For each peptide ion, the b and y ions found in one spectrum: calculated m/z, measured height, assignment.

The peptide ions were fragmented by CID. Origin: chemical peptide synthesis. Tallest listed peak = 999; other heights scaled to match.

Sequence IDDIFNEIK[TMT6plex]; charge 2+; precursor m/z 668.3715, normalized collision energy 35
    229.118 ... 27 <b2>
    344.145 ... 213 <b3>
    376.276 ... 999 <y1>
    440.260 ... 27 <y5^2>
    457.229 ... 120 <b4>
    489.360 ... 893 <y2>
    496.803 ... 13 <y6^2>
    554.316 ... 53 <y7^2>
    604.298 ... 160 <b5>
    611.829 ... 27 <y8^2>
    618.402 ... 306 <y3>
    718.341 ... 93 <b6>
    732.445 ... 506 <y4>
    847.383 ... 226 <b7>
    879.514 ... 533 <y5>
    960.467 ... 253 <b8>
    992.598 ... 40 <y6>
    1107.625 ... 27 <y7>

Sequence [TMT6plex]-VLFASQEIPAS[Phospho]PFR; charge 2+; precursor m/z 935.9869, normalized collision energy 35
    322.187 ... 10 <y2>
    329.239 ... 120 <b1>
    419.240 ... 230 <y3>
    434.210 ... 30 <y7^2>
    442.323 ... 200 <b2>
    498.731 ... 50 <y8^2>
    562.760 ... 110 <y9^2>
    586.238 ... 100 <y4>
    589.391 ... 170 <b3>
    606.276 ... 40 <y10^2>
    641.795 ... 80 <y11^2>
    657.276 ... 300 <y5>
    660.428 ... 220 <b4>
    715.329 ... 70 <y12^2>
    747.460 ... 310 <b5>
    754.328 ... 490 <y6>
    771.871 ... 180 <y13^2>
    867.412 ... 380 <y7>
    875.519 ... 300 <b6>
    996.455 ... 50 <y8>
    1004.561 ... 529 <b7>
    1117.646 ... 999 <b8>
    1124.514 ... 60 <y9>
    1211.546 ... 110 <y10>
    1214.698 ... 70 <b9>
    1282.583 ... 150 <y11>
    1285.735 ... 100 <b10>
    1429.651 ... 100 <y12>
    1452.734 ... 30 <b11>
    1542.735 ... 70 <y13>
    1549.786 ... 10 <b12>
    1696.855 ... 90 <b13>

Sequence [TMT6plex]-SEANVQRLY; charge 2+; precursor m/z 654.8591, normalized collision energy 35
    295.165 ... 30 <y2>
    317.202 ... 70 <b1>
    446.245 ... 250 <b2>
    451.266 ... 40 <y3>
    507.780 ... 999 <b7^2>
    517.282 ... 200 <b3>
    564.322 ... 250 <b8^2>
    579.325 ... 60 <y4>
    631.325 ... 350 <b4>
    678.393 ... 50 <y5>
    730.393 ... 340 <b5>
    792.436 ... 80 <y6>
    858.452 ... 200 <b6>
    863.473 ... 270 <y7>
    992.516 ... 90 <y8>

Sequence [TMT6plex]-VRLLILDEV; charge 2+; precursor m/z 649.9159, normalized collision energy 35
    356.258 ... 10 <b4^2>
    412.800 ... 30 <b5^2>
    469.342 ... 60 <b6^2>
    485.340 ... 10 <b2>
    526.855 ... 999 <b7^2>
    591.376 ... 260 <b8^2>
    711.508 ... 20 <b4>
    824.592 ... 50 <b5>
    937.676 ... 50 <b6>
    1052.703 ... 30 <b7>
    1181.745 ... 10 <b8>

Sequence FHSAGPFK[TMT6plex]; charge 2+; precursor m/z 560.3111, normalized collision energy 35
    285.135 ... 649 <b2>
    339.213 ... 20 <y4^2>
    372.167 ... 180 <b3>
    372.677 ... 30 <b7^2>
    376.276 ... 240 <y1>
    418.247 ... 20 <y6^2>
    443.204 ... 90 <b4>
    486.777 ... 130 <y7^2>
    500.225 ... 260 <b5>
    523.344 ... 40 <y2>
    597.278 ... 50 <b6>
    620.397 ... 420 <y3>
    677.418 ... 440 <y4>
    744.346 ... 50 <b7>
    748.456 ... 380 <y5>
    835.488 ... 999 <y6>